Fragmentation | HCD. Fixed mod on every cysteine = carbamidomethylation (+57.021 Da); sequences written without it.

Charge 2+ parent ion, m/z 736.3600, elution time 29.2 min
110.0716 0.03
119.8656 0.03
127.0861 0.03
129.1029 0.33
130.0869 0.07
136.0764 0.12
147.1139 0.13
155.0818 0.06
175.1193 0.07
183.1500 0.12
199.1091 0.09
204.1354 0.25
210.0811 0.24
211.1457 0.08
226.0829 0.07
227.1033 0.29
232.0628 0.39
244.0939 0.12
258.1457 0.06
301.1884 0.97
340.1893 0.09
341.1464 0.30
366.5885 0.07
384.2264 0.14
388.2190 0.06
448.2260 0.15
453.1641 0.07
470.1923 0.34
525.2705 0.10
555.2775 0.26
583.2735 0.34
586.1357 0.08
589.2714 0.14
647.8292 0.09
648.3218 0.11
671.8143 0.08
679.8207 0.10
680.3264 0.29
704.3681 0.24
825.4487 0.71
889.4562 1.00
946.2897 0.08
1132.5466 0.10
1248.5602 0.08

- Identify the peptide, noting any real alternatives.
  - LPENEPGSSIM(ox)PGK - 0.99

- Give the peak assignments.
  147.1139 [y1] | 204.1354 [y2] | 301.1884 [y3] | 448.2260 [y4] | 889.4562 [y9] | 1132.5466 [y11] | 679.8207 [y13 2+] | 211.1457 [b2] | 340.1893 [b3] | 583.2735 [b5] | 680.3264 [b6] | 129.1029 [y1-H2O] | 130.0869 [y1-NH3] | 384.2264 [y4-CH4SO] | 825.4487 [y9-CH4SO] | 183.1500 [a2] | 555.2775 [a5] | 704.3681 [parent-CH4SO 2+] | 127.0861 [int(PG-CO)] | 155.0818 [int(PG)] | 199.1091 [int(PE-CO)] | 226.0829 [int(EN-H2O)] | 227.1033 [int(PE)] | 244.0939 [int(EN)] | 341.1464 [int(PEN)] | 470.1923 [int(PENE)] | 589.2714 [int(PGSSIM(ox))]

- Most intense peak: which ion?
  The peak at m/z 889.4562 is assigned to y9, which represents the last 9 residues (PGSSIMPGK), charge 1+.